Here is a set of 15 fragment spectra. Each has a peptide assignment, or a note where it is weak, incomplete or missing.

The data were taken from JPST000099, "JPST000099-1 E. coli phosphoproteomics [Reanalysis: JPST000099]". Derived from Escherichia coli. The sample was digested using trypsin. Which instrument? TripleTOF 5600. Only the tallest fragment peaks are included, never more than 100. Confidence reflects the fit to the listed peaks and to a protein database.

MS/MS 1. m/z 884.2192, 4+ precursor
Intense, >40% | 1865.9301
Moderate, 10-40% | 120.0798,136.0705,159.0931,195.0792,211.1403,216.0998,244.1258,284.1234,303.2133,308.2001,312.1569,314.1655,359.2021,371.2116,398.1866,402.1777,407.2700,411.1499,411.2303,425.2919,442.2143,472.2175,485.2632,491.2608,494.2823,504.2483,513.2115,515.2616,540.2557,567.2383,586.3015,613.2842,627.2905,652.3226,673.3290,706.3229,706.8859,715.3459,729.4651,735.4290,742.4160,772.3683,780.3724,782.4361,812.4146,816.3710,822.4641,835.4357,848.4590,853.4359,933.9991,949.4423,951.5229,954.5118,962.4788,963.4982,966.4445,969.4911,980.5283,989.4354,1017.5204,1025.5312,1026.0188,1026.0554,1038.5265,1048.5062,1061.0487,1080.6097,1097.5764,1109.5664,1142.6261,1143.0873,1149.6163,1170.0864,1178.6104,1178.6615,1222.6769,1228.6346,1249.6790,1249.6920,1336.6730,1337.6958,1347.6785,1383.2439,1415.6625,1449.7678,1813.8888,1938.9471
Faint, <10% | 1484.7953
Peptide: TNWLASPPLVVAYALAGNMNINLASEPIGHDRK via the M+1 peak (80%); TNWLASPPLVVAYALAGNMNIN(deam)LASEPIGHDRK (5%); TNWLASPPLVVAYALAGNMN(deam)INLASEPIGHDRK (5%)
Fragment matches (top candidate):
  159.09 W immonium
  216.10 b2
  303.21 y2
  402.18 b3
  515.26 b4
  586.30 b5
  673.33 b6
  822.46 y7
  963.50 b9-NH3
  980.53 b9
  1025.53 y19^2+
  1038.53 y9
  1061.05 y20^2+
  1109.57 y10
  1178.66 b11
  1222.68 y11
  1249.69 b12
  1336.67 y12
  1449.77 y13
  1865.93 y17

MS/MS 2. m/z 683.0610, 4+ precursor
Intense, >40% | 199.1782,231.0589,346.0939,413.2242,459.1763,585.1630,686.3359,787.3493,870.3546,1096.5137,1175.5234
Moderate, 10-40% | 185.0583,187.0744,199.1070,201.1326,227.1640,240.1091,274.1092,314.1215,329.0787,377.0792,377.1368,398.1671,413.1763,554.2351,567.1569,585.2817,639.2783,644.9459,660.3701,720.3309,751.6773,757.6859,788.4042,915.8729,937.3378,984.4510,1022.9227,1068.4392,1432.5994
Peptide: DDDILILTADHGC(cam)DPTW(kyn)TGTDHTR (35%)
Fragment matches:
  231.06 b2
  346.09 b3
  413.22 y3
  459.18 b4
  554.24 b5-H2O
  720.33 b13^2+
  757.69 y20^3+
  915.87 y16^2+
  1022.92 y18^2+
  1175.52 y10
  1432.60 y12-H2O

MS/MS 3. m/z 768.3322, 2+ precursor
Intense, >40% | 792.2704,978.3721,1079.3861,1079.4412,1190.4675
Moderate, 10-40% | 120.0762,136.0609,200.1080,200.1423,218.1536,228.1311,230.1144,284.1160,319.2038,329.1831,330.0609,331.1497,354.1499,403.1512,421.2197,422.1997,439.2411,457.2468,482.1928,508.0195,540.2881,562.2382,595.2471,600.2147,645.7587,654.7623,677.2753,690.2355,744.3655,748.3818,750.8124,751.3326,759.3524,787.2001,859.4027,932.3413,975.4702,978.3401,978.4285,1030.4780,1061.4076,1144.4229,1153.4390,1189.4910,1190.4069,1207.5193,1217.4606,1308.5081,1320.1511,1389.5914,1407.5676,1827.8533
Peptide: AGVTQTWDDY(ph)TAK (98%)
Mass error: +10.2 ppm; Specificity: one end was not made by the enzyme
Fragment matches:
  200.14 a3
  218.15 y2
  228.13 b3
  319.20 y3
  329.18 b4
  439.24 b5-H2O
  457.25 b5
  540.29 b6-H2O
  562.24 y4
  645.76 y10-H2O^2+
  654.76 y10^2+
  744.37 b7
  792.27 y6
  859.40 b8
  978.37 y7
  1061.41 y8-H2O
  1190.47 y9-NH3
  1217.46 b10
  1308.51 y10
  1389.59 y11-H2O
  1407.57 y11

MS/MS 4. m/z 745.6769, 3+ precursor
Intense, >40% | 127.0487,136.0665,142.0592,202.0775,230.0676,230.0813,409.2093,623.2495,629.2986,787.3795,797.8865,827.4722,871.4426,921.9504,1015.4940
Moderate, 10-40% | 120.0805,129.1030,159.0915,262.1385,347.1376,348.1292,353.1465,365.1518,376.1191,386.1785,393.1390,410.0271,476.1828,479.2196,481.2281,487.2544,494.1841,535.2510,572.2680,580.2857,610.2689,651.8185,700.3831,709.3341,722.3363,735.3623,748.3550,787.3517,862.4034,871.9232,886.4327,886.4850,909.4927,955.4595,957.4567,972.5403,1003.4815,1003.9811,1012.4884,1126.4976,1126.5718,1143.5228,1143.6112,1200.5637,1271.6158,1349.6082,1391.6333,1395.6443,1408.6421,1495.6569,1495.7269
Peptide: (cam)-DGYTFVSHQQEVGTGYFDK (65%); D(cam)GYTFVSHQQEVGTGYFDK (5%)
Fragment matches (top candidate):
  120.08 F immonium
  129.10 y1-H2O
  230.08 b2
  262.14 y2
  365.15 a3
  393.14 b3
  409.21 y3
  476.18 b4-H2O
  494.18 b4
  572.27 y4
  623.25 b5-H2O
  629.30 y5
  748.36 y13^2+
  787.35 y7
  797.89 y14^2+
  862.40 y15-H2O^2+
  886.43 y8
  921.95 y16^2+
  1003.48 y17^2+
  1003.98 y17^2+ isotope
  1126.50 y10-NH3
  1143.52 y10
  1391.63 y12-NH3
  1408.64 y12
  1495.66 y13

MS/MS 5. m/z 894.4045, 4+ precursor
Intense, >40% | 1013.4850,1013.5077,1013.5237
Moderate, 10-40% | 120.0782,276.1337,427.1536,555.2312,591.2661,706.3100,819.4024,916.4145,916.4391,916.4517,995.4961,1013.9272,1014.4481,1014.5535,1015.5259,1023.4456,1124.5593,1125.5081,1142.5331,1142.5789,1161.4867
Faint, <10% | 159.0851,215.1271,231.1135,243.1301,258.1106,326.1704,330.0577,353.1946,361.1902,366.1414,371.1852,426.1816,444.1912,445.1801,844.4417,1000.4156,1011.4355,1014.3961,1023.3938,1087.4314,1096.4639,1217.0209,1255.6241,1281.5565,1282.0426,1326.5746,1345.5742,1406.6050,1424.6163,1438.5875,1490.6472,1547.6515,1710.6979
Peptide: QEWQEENTLHEW(kyn)DEGEFQLEPPLDTEEGR (35%)
Fragment matches:
  120.08 F immonium
  258.11 b2
  326.17 int(PLD)
  361.19 y3
  426.18 b3-H2O
  427.15 b3-NH3
  444.19 b3
  555.23 b4-NH3
  591.27 y5
  706.31 y6
  819.40 y7
  916.44 y8
  995.50 y9-H2O
  1013.49 y9
  1013.93 b16-H2O^2+
  1014.40 b16-NH3^2+
  1087.43 b17-H2O^2+
  1096.46 b17^2+
  1125.51 y10-NH3
  1142.53 y10
  1217.02 b19^2+
  1255.62 y11
  1281.56 b20^2+
  1406.61 b11-H2O
  1424.62 b11

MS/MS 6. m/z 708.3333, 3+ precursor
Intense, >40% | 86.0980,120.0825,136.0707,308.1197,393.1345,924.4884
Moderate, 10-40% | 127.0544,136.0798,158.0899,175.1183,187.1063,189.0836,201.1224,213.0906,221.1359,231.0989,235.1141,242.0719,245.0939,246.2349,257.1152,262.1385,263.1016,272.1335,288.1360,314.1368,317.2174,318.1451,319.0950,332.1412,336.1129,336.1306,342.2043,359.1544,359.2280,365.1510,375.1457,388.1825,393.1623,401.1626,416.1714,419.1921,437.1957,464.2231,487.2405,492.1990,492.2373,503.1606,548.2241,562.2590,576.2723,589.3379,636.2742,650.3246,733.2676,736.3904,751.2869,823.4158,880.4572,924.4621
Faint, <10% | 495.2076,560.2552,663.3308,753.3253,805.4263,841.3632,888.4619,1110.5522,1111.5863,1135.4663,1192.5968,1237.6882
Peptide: (cam)-DYGVGSDVYSVTSFTELAR (70%)
Fragment matches:
  86.10 L/I immonium
  120.08 F immonium
  158.09 y1-NH3
  175.12 y1
  308.12 a2
  336.11 b2
  359.15 int(VGSD)
  365.15 a3
  393.13 b3
  589.34 y5
  636.27 b6
  733.27 b7-H2O
  736.39 y6
  751.29 b7
  805.43 y7-H2O
  823.42 y7
  924.49 y8

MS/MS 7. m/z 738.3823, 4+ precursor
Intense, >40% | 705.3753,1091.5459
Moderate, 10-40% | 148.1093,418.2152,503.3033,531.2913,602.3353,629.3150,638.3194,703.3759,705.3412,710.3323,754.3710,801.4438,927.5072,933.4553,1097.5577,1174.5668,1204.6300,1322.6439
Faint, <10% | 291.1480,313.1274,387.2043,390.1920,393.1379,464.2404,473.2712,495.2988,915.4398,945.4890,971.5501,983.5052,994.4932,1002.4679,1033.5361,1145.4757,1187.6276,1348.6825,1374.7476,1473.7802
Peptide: (me2)-FNQLATEIDNTVVLC(cam)ISADLPFAQSR (40%)
Fragment matches:
  148.11 a1
  387.20 int(LC(cam)I)
  418.22 b3
  531.29 b4
  602.34 b5
  703.38 b6
  705.38 y6
  927.51 b8-H2O
  945.49 b8
  994.49 y18-H2O^2+
  1091.55 y10
  1174.57 b10
  1187.63 y11-NH3
  1204.63 y11
  1322.64 y24-NH3^2+
  1473.78 b13

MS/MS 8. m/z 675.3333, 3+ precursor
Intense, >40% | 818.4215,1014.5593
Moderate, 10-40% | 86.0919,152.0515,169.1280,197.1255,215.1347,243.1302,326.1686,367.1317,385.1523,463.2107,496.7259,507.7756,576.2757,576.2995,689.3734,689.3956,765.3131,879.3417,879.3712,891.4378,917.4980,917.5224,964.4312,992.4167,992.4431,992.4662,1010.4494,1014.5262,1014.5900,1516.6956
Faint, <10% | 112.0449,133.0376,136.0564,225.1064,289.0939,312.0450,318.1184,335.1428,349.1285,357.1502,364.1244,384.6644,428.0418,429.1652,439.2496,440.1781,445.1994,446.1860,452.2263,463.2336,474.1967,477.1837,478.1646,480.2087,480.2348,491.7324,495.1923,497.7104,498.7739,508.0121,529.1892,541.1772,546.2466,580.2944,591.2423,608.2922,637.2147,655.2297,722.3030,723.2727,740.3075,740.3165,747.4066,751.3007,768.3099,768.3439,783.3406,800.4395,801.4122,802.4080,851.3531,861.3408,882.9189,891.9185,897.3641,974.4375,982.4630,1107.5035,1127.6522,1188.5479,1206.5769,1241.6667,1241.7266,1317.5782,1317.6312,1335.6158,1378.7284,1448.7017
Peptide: ELC(cam)QN(deam)HNIPVELIQC(cam)R (60%); ELC(cam)Q(deam)NHNIPVELIQC(cam)R (25%); ELC(cam)QNHN(deam)IPVELIQC(cam)R (5%)
Fragment matches (top candidate):
  243.13 b2
  318.12 y2-NH3
  385.15 b3-H2O
  440.18 b7-H2O^2+
  445.20 y3-H2O
  446.19 y3-NH3
  463.21 y3
  496.73 b8-H2O^2+
  498.77 y8-H2O^2+
  507.78 y8^2+
  576.30 y4
  689.37 y5
  765.31 b6-H2O
  801.41 y6-NH3
  802.41 y13-H2O^2+
  818.42 y6
  879.34 b7-H2O
  882.92 y14-NH3^2+
  891.44 y14^2+
  897.36 b7
  917.50 y7
  992.42 b8-H2O
  1010.45 b8
  1014.53 y8
  1107.50 b9
  1127.65 y9
  1188.55 b10-H2O
  1206.58 b10
  1241.67 y10
  1317.58 b11-H2O
  1335.62 b11
  1378.73 y11
  1448.70 b12

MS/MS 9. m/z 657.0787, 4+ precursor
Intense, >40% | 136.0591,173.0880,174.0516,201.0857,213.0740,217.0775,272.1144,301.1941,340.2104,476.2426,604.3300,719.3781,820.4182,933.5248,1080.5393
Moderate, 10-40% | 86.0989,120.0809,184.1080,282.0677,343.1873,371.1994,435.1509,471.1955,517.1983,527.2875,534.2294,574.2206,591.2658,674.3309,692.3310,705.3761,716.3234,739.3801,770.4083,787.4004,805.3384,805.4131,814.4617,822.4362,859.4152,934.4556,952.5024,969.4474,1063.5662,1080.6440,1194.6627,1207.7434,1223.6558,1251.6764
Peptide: W(kyn)DEVGVDVVAEATGLFLTDETARK (40%)
Fragment matches:
  86.10 L/I immonium
  120.08 F immonium
  435.15 b3
  534.23 b4
  604.33 y5
  719.38 y6
  805.34 b7
  820.42 y7

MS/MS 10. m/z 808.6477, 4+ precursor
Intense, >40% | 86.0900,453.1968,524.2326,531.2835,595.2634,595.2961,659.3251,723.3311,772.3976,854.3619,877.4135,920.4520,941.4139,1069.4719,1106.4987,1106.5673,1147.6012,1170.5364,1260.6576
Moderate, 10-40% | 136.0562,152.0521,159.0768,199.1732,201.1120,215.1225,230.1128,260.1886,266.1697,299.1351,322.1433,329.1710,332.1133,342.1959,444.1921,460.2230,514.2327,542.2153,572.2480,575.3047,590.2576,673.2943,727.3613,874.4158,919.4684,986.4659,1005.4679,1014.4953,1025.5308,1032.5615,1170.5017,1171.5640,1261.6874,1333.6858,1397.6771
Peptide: LLDSEDVFIDLLTDSGTGAVTQSMQAAMM(ox)R (55%); LLDSEDVFIDLLTDSGTGAVTQSMQAAM(ox)MR (35%)
Fragment matches (top candidate):
  230.11 int(TGA)
  342.20 b3
  453.20 y3
  524.23 y4
  595.26 y5
  673.29 b6
  723.33 y6
  854.36 y7
  941.41 y8
  986.47 y19^2+
  1005.47 y9-CH4SO
  1014.50 b9-H2O
  1069.47 y9
  1170.50 y10
  1260.66 b11

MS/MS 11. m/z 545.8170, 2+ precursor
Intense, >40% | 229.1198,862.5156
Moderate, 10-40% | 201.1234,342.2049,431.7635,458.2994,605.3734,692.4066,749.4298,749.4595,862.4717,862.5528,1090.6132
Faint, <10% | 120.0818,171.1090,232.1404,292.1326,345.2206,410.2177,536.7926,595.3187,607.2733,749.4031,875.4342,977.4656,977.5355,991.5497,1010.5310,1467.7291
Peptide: VEIGSFLLGR (99%)
Mass error: +1.1 ppm; Specificity: one end was not made by the enzyme
Fragment matches:
  120.08 F immonium
  201.12 a2
  229.12 b2
  232.14 y2
  342.20 b3
  345.22 y3
  431.76 y8^2+
  458.30 y4
  605.37 y5
  692.41 y6
  749.43 y7
  862.52 y8
  991.55 y9

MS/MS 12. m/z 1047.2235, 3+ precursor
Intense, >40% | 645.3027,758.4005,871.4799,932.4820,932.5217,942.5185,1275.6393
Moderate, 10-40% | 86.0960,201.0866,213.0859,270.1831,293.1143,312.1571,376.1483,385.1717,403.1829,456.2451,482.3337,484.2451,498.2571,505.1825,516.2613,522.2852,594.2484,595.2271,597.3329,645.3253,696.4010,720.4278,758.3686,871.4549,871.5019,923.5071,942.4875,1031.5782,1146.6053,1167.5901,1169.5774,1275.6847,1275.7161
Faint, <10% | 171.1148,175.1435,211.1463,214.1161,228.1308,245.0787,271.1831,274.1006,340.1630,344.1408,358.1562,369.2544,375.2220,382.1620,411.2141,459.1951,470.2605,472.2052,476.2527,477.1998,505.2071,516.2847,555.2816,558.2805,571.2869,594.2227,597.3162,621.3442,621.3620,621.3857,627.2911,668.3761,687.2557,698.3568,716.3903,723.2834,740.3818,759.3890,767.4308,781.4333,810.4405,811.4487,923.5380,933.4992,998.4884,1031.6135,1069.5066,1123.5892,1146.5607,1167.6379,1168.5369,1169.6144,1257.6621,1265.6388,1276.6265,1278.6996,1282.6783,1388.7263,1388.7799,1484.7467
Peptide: (me2)-DTGTIEIIAPLSGEIVNIEDVPDVVFAEK(me2) (90%)
Mass error: -3.2 ppm
Fragment matches:
  86.10 L/I immonium
  175.14 y1
  201.09 int(AE)
  213.09 int(PD)
  214.12 int(VN)
  245.08 int(ED)
  274.10 int(SGE)
  312.16 int(DVP)
  375.22 y3
  385.17 b4-H2O
  403.18 b4
  456.25 int(EIVN)
  472.21 int(NIED)
  498.26 b5-H2O
  516.26 b5
  516.28 y9^2+
  522.29 y4
  621.36 y5
  627.29 b6-H2O
  645.30 b6
  720.43 y6
  740.38 b7-H2O
  758.40 b7
  871.48 b8
  932.52 y8
  942.49 y17-NH3^2+
  942.52 b9
  1031.58 y9
  1146.61 y10
  1275.64 y11
  1278.70 b13-H2O
  1388.73 y12
  1484.75 y13-H2O

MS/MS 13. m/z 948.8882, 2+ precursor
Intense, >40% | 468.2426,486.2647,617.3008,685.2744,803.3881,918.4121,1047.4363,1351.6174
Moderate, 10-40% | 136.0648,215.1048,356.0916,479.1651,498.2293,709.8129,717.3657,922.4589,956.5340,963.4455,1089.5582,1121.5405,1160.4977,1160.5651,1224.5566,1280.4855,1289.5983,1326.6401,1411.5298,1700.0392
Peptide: (me2)-DAISAMWDELEEDSEE (40%)
Fragment matches:
  215.10 b2
  468.24 b5-H2O
  479.17 y4
  486.26 b5
  617.30 b6
  803.39 b7
  918.41 b8
  1047.44 b9
  1280.49 y10
  1289.60 b11
  1411.53 y11

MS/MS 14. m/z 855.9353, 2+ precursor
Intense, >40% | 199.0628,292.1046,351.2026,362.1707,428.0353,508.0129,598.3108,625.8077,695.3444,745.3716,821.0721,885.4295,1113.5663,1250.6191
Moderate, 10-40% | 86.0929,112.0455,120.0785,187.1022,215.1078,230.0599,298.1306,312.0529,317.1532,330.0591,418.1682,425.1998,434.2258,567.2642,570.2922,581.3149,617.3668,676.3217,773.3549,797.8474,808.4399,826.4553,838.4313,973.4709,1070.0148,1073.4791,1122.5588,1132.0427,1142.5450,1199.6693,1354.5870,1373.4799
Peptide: DVFVHFSAIQTN(deam)GFK (85%)
Mass error: +8.6 ppm
Fragment matches:
  120.08 F immonium
  351.20 y3
  362.17 b3
  625.81 y11^2+
  695.34 y6
  745.37 b6
  885.43 b8-H2O
  1113.57 y10
  1250.62 y11

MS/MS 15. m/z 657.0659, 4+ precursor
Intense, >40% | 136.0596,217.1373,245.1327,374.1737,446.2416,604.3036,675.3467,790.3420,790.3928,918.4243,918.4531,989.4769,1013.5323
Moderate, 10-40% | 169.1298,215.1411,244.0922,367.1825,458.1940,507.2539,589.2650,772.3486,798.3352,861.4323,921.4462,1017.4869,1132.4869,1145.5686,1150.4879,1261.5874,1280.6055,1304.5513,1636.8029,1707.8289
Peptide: LMEIAQQQHAQQQTAGADASANNAK via the M+1 peak (15%); LMEIAQQQHAQQ(deam)QTAGADASANNAK (15%); LMEIAQ(deam)QQHAQQQTAGADASANNAK (15%); LMEIAQQ(deam)QHAQQQTAGADASANNAK (10%)
Fragment matches (top candidate):
  217.14 a2
  244.09 int(GAD)
  245.13 b2
  374.17 b3
  446.24 y4
  604.30 y6
  675.35 y7
  772.35 y8-H2O
  918.42 y10
  989.48 y11
  1261.59 b11-NH3